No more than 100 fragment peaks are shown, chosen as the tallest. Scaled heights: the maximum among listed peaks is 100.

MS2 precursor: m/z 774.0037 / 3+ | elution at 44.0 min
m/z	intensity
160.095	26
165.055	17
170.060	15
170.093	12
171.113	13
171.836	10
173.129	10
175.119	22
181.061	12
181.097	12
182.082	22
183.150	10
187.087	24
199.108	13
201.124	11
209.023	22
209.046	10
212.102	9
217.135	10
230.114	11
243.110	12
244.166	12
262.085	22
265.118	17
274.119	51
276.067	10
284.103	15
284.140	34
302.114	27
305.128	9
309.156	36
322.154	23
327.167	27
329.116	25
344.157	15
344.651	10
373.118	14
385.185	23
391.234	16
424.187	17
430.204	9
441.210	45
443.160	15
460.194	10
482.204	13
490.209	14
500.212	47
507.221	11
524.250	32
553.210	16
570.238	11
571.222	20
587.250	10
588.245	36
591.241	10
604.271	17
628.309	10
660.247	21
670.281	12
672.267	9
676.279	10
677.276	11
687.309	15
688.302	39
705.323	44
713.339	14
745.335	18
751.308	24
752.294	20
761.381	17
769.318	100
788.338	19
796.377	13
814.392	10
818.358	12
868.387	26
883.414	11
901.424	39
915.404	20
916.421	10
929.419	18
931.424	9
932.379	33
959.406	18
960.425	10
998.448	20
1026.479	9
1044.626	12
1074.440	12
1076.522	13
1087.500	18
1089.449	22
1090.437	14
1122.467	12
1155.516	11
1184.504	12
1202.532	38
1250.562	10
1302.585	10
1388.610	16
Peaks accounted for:
y1 182.082
y2 329.116
y3 443.160
y4 571.222
y5 672.267
y6 769.318
y7 932.379
b2 302.114
b3 430.204
b5 713.339
b6 814.392
b7 929.419
b8 1089.449
b9 1202.532
b10 1388.610
y2-CH4SO 265.118
y4-CH4SO 507.221
y4-H2O 553.210
y6-CH4SO 705.323
y6-H2O 751.308
y6-NH3 752.294
y7-CH4SO 868.387
b2-H2O 284.103
b6-H2O 796.377
a2 274.119
a7 901.424
PTQ-H2O internal 309.156
PTQ internal 327.167
TQN internal 344.157
PWT internal 385.185
PTQN internal 441.210
PWTD internal 500.212
PTQNM[+15.9949] internal 588.245
PWTDC[+57.0215] internal 660.247
Ranked matches:
1. DWKPWTDC[+57.0215]LWYPTQNM[+15.9949]Y, probability 99%
PTMs: carbamidomethylation on C8 and oxidation on M16
Theoretical neutral mass: 2318.9765 Da
Precursor error: +5.5 ppm
Cleavages seen: 14 of 16
Neutral mass: 2318.989 Da
Order taken from the database: D1-W2, P4-W5

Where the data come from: Material from Trichuris suis was analysed. Digestion: trypsin. Instrument used: Q Exactive.